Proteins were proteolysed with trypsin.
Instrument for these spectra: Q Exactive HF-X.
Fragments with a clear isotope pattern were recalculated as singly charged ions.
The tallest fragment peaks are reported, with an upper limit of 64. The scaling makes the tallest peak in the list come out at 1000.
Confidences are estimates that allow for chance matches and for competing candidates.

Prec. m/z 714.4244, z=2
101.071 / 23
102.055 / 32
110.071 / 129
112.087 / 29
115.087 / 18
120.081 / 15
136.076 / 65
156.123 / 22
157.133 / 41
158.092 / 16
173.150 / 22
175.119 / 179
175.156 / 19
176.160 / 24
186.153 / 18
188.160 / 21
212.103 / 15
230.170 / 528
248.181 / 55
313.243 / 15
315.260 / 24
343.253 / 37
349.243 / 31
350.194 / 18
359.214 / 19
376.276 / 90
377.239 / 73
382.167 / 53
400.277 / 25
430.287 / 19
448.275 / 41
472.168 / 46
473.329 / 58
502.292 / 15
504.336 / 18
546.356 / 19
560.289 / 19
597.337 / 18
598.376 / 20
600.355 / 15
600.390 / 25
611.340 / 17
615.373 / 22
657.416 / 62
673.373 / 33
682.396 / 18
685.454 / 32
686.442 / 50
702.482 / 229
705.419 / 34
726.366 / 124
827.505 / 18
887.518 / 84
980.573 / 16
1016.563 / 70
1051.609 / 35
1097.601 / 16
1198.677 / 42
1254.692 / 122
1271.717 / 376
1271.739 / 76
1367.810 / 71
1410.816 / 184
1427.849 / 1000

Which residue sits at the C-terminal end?
R, that is, arginine.

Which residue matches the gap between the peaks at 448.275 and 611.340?
The gap comes to 163.065. The residue that fits is tyrosine (Y), residue mass 163.063.

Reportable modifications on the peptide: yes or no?
Yes, this peptide has a TMT 6/10/11-plex tag on the N-terminus and a TMT 6/10/11-plex tag on K7.

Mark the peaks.
| m/z | ion |
|---|---|
| 175.119 | y1 +R |
| 702.482 | y4 +GLK[+229.1629] |
| 980.573 | y6 +YD |
| 1051.609 | y7 +A |
| 377.239 | b1 +[+229.1629]-F |
| 448.275 | b2 +A |
| 611.340 | b3 +Y |
| 726.366 | b4 +D |
| 158.092 | y1-17 |
| 685.454 | y4-17 |
| 349.243 | a1 |
| 705.419 | precursor-18^2 |
| 1427.849 | precursor |
| 112.087 | immonium R-17 |
| 120.081 | immonium F |
| 136.076 | immonium Y |
| 230.170 | tag ion |

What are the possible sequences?
[+229.1629]-FAYDGLK[+229.1629]R (confidence 95%)

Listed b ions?
b1, b2, b3 and b4.

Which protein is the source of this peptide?
NADH-ubiquinone oxidoreductase 75 kDa subunit, mitochondrial (NDUFS1, P28331), residues 292 to 299.